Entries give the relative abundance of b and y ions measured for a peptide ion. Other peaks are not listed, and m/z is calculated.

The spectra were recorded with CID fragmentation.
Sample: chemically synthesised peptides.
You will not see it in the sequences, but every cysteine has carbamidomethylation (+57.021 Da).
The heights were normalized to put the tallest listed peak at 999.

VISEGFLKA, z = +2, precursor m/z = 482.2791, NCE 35
213.160/767 "b2"
218.150/165 "y2"
300.192/89 "b3"
331.234/69 "y3"
332.687/11 "y6²⁺"
376.203/1 "y7²⁺"
429.234/180 "b4"
432.745/1 "y8²⁺"
478.302/3 "y4"
486.256/16 "b5"
535.324/317 "y5"
633.324/128 "b6"
664.366/166 "y6"
751.398/999 "y7"
864.483/104 "y8"
874.503/85 "b8"

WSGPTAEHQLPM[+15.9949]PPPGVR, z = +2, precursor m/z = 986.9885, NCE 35
331.140/7 "b3"
331.209/7 "y3"
428.193/47 "b4"
428.262/47 "y4"
490.273/5 "y9²⁺"
525.314/70 "y5"
529.241/9 "b5"
554.265/15 "b10²⁺"
554.303/15 "y10²⁺"
600.278/22 "b6"
622.367/659 "y6"
676.309/8 "b12²⁺"
687.353/16 "y12²⁺"
722.872/55 "y13²⁺"
729.320/62 "b7"
769.403/51 "y7"
773.361/19 "b14²⁺"
773.396/19 "y14²⁺"
821.888/70 "b15²⁺"
821.922/70 "y15²⁺"
850.398/637 "b16²⁺"
850.433/637 "y16²⁺"
866.379/999 "b8"
866.455/999 "y8"
893.949/96 "y17²⁺"
979.539/327 "y9"
994.438/145 "b9"
1107.522/919 "b10"
1107.598/919 "y10"
1204.575/29 "b11"
1244.657/311 "y11"
1351.610/370 "b12"
1373.699/140 "y12"
1444.737/41 "y13"
1448.663/32 "b13"
1545.715/31 "b14"
1545.784/31 "y14"
1642.768/11 "b15"
1642.837/11 "y15"
1699.790/8 "b16"
1699.858/8 "y16"
1798.858/47 "b17"

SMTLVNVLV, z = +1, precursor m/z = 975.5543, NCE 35
433.212/17 "b4"
444.282/14 "y4"
532.280/80 "b5"
543.350/30 "y5"
646.323/151 "b6"
656.434/42 "y6"
745.391/952 "b7"
757.482/61 "y7"
858.475/999 "b8"

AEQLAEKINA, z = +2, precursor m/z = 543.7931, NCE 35
201.087/64 "b2"
204.098/241 "y2"
287.663/2 "y5²⁺"
317.182/57 "y3"
323.182/7 "y6²⁺"
329.146/267 "b3"
379.724/1 "y7²⁺"
385.706/13 "b7²⁺"
442.230/376 "b4"
442.248/376 "b8²⁺"
443.753/324 "y8²⁺"
445.277/239 "y4"
499.269/999 "b9²⁺"
508.275/63 "y9²⁺"
513.267/349 "b5"
574.320/388 "y5"
642.309/257 "b6"
645.357/513 "y6"
758.441/234 "y7"
770.404/128 "b7"
883.488/800 "b8"
886.499/78 "y8"
997.531/12 "b9"
1015.542/2 "y9"

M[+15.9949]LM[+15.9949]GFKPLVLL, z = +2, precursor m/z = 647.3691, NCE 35
245.186/184 "y2"
261.127/39 "b2"
344.254/30 "y3"
408.162/61 "b3"
415.281/3 "y7²⁺"
419.204/1 "b7²⁺"
443.792/6 "y8²⁺"
457.338/4 "y4"
465.184/18 "b4"
475.746/17 "b8²⁺"
517.309/14 "y9²⁺"
525.280/178 "b9²⁺"
554.391/120 "y5"
581.822/999 "b10²⁺"
612.252/333 "b5"
682.486/78 "y6"
740.347/135 "b6"
829.555/19 "y7"
837.400/6 "b7"
886.576/83 "y8"
950.484/88 "b8"
1033.611/74 "y9"
1049.552/447 "b9"
1146.696/4 "y10"
1162.636/27 "b10"

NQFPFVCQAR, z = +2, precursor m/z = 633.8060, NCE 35
243.109/206 "b2"
246.156/9 "y2"
374.215/24 "y3"
390.177/418 "b3"
439.221/33 "y7²⁺"
487.230/9 "b4"
512.755/155 "y8²⁺"
534.245/116 "y4"
576.785/20 "y9²⁺"
634.298/1 "b5"
733.367/59 "b6"
780.382/23 "y6"
877.435/999 "y7"
893.397/9 "b7"
1021.456/7 "b8"
1024.503/389 "y8"
1092.493/13 "b9"

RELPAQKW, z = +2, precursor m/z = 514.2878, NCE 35
205.097/64 "y1"
248.648/23 "b4²⁺"
284.166/9 "b5²⁺"
286.151/33 "b2"
315.174/7 "y5²⁺"
333.192/147 "y2"
348.195/7 "b6²⁺"
399.235/251 "b3"
412.243/24 "b7²⁺"
436.237/1 "y7²⁺"
461.251/14 "y3"
496.288/89 "b4"
532.288/4 "y4"
567.325/310 "b5"
629.341/67 "y5"
695.383/999 "b6"
742.425/17 "y6"
823.478/296 "b7"
871.467/7 "y7"

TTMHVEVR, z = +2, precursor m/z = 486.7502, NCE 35
175.119/154 "y1"
203.103/98 "b2"
236.105/1 "b4²⁺"
274.187/817 "y2"
320.182/513 "y5²⁺"
334.143/5 "b3"
350.160/4 "b6²⁺"
385.703/999 "y6²⁺"
403.230/288 "y3"
436.226/268 "y7²⁺"
471.202/200 "b4"
502.298/553 "y4"
570.270/178 "b5"
639.357/602 "y5"
699.313/619 "b6"
770.398/464 "y6"
798.381/95 "b7"
871.445/10 "y7"

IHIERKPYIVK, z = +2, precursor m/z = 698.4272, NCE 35
246.181/50 "y2"
251.150/277 "b2"
310.194/4 "y5²⁺"
359.265/27 "y3"
364.234/148 "b3"
374.242/36 "y6²⁺"
389.240/10 "b6²⁺"
437.767/9 "b7²⁺"
452.292/4 "y7²⁺"
493.277/92 "b4"
519.298/129 "b8²⁺"
522.329/22 "y4"
573.356/83 "y9²⁺"
575.840/196 "b9²⁺"
619.381/190 "y5"
625.374/999 "b10²⁺"
641.885/293 "y10²⁺"
649.378/108 "b5"
747.476/61 "y6"
777.473/248 "b6"
874.526/11 "b7"
903.577/172 "y7"
1032.620/92 "y8"
1037.589/102 "b8"
1145.704/225 "y9"
1150.673/288 "b9"
1249.742/90 "b10"

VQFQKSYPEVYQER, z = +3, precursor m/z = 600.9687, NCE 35
175.119/4 "y1"
228.134/75 "b2"
298.145/10 "y4²⁺"
304.162/14 "y2"
316.182/5 "b5²⁺"
347.680/10 "y5²⁺"
359.698/3 "b6²⁺"
375.203/16 "b3"
412.201/3 "y6²⁺"
432.220/70 "y3"
441.229/27 "b7²⁺"
460.727/339 "y7²⁺"
489.756/13 "b8²⁺"
503.261/14 "b4"
542.259/21 "y8²⁺"
554.277/69 "b9²⁺"
585.775/14 "y9²⁺"
595.283/102 "y4"
631.356/6 "b5"
649.822/29 "y10²⁺"
685.343/24 "b11²⁺"
694.352/79 "y5"
713.852/66 "y11²⁺"
718.388/18 "b6"
749.372/6 "b12²⁺"
787.386/999 "y12²⁺"
813.894/7 "b13²⁺"
823.394/34 "y6"
851.415/25 "y13²⁺"
881.452/184 "b7"
920.447/122 "y7"
978.504/1 "b8"
1083.510/3 "y8"
1107.547/11 "b9"
1170.543/6 "y9"
1206.615/5 "b10"
1298.638/1 "y10"
1369.679/1 "b11"

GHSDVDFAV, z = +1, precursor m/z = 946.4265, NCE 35
282.120/3 "b3"
336.192/3 "y3"
397.147/18 "b4"
451.219/4 "y4"
496.215/61 "b5"
550.287/2 "y5"
611.242/105 "b6"
665.314/3 "y6"
752.346/14 "y7"
758.310/315 "b7"
829.348/999 "b8"
889.405/5 "y8"

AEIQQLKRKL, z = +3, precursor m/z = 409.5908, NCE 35
132.102/2 "y1"
201.087/87 "b2"
208.653/1 "y3²⁺"
260.197/1 "y2"
272.700/2 "y4²⁺"
314.171/7 "b3"
329.242/2 "y5²⁺"
393.271/10 "y6²⁺"
416.298/2 "y3"
442.230/1 "b4"
457.301/71 "y7²⁺"
484.288/2 "b8²⁺"
513.843/999 "y8²⁺"
544.393/1 "y4"
548.335/13 "b9²⁺"
570.288/12 "b5"
578.364/128 "y9²⁺"
657.477/1 "y5"
683.372/1 "b6"
785.536/2 "y6"
811.467/1 "b7"
913.594/1 "y7"